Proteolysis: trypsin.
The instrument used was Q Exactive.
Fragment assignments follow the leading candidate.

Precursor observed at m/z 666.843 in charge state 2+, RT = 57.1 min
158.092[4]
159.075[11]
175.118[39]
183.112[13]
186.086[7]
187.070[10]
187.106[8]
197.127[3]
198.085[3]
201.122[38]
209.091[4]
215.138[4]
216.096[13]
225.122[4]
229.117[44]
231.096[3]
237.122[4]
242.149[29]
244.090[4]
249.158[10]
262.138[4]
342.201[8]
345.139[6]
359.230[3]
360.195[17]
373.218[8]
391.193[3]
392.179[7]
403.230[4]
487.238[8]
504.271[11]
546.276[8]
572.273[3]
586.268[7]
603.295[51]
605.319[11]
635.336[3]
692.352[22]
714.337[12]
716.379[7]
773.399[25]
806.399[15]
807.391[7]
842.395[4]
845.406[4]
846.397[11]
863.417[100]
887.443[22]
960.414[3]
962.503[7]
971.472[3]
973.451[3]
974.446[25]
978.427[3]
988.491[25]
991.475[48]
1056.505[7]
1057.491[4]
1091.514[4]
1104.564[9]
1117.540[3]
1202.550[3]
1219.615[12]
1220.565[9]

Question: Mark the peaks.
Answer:
158.092	y1-NH3
175.118	y1
186.086	int(QG)
197.127	int(TL-H2O)
201.122	a2
215.138	int(TL)
229.117	b2
242.149	int(IQ)
342.201	b3
403.230	y3
487.238	y9-H2O²⁺
504.271	y4
605.319	y5
692.352	y6
806.399	y7
845.406	y8-H2O
846.397	y8-NH3
863.417	y8
973.451	y9-H2O
974.446	y9-NH3
991.475	y9
1104.564	y10
1202.550	y11-NH3

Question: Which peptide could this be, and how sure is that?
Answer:
  IDIQGNSTTLDR | 99%

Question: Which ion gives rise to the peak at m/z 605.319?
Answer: m/z 605.319, ion y5, the last 5 residues (TTLDR), charge 1+.

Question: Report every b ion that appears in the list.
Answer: b2 and b3.

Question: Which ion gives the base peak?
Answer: m/z 863.417: y8, the last 8 residues (GNSTTLDR), charge 1+.